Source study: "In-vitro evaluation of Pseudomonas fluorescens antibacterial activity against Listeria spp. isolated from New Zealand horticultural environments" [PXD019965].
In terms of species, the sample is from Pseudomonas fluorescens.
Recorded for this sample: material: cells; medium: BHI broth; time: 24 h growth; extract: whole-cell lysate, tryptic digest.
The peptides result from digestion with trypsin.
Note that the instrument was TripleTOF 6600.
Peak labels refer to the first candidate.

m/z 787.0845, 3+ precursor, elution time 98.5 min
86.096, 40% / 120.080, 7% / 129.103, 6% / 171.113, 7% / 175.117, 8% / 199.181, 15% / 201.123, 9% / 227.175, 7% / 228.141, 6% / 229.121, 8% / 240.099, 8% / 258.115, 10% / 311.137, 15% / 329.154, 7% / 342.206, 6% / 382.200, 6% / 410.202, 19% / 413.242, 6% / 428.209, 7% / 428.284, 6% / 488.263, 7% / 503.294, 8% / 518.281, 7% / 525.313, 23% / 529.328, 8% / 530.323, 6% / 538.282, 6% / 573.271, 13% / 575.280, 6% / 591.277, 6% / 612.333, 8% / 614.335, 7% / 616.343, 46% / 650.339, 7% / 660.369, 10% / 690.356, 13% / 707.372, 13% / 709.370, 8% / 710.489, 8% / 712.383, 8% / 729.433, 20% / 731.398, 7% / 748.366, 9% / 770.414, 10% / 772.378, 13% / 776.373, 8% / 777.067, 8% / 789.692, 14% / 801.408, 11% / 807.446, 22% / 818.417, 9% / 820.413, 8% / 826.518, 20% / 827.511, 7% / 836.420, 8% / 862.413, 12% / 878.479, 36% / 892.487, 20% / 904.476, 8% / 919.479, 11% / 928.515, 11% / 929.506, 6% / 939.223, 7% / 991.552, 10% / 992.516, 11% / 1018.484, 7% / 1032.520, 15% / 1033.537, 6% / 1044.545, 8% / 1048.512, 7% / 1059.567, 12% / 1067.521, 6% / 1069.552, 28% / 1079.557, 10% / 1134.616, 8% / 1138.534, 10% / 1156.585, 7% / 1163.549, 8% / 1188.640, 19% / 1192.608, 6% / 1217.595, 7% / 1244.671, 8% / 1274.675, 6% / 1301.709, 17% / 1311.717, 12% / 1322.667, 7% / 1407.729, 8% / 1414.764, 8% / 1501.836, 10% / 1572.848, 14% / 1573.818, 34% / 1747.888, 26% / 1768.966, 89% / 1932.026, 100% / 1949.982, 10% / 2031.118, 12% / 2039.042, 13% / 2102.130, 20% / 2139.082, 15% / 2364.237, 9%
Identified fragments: 175.117 y1 +R, 525.313 y5, 1059.567 y9, 1188.640 y10 +E, 1301.709 y11 +I, 1414.764 y12 +L, 1501.836 y13 +S, 1572.848 y14 +A, 1768.966 y16 +PV, 2031.118 y18 +VY, 2102.130 y19 +A, 428.209 b4, 591.277 b5 +Y, 1932.026 b17, 240.099 b2-H2O, 311.137 b3-H2O, 410.202 b4-H2O, 573.271 b5-H2O, 86.096 Imm-L/I
Candidate peptides: {"EQAVYPVASLIEGKYWPPVGR": "99%"}
Calculated monoisotopic mass: 2358.2372 Da; Matched intensity: 34%; Cleavages seen: 13 of 20; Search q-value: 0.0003; Protein's organism: Pseudomonas fluorescens; Precursor neutral mass: 2358.232 Da; Stretches of unproven order: E1-Q2, P6-V7, G13-W16, P18-G20